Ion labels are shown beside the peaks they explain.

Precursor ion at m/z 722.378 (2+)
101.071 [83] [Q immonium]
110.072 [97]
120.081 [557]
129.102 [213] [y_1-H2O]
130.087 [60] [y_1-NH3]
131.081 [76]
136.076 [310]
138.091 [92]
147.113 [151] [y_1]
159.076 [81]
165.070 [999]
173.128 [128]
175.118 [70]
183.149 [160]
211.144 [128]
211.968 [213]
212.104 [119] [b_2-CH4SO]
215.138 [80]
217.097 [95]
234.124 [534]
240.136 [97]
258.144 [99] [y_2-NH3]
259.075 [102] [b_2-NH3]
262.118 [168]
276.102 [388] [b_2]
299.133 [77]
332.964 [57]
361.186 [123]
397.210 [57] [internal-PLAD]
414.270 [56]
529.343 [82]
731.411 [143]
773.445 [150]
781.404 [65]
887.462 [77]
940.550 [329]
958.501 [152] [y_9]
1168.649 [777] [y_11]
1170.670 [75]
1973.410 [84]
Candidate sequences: {"M[Oxidation]QPLADAAIELQK": "highly likely, 90%"}
Molecular formula: C62H106N16O21S | Calculated mass: 1442.7439 Da | Share of listed intensity explained: 30% | Cleavages seen: 3 of 12 | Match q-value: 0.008 | From protein: Valine--tRNA ligase (valS, Q05873) | Protein's organism: Bacillus subtilis | Precursor neutral mass: 1442.741 Da

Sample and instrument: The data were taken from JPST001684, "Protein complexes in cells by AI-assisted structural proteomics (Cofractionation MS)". Material from Bacillus subtilis subsp. subtilis str. 168 was analysed. The sample: strain: 168. The proteins had been digested by trypsin. Data were collected on Q Exactive.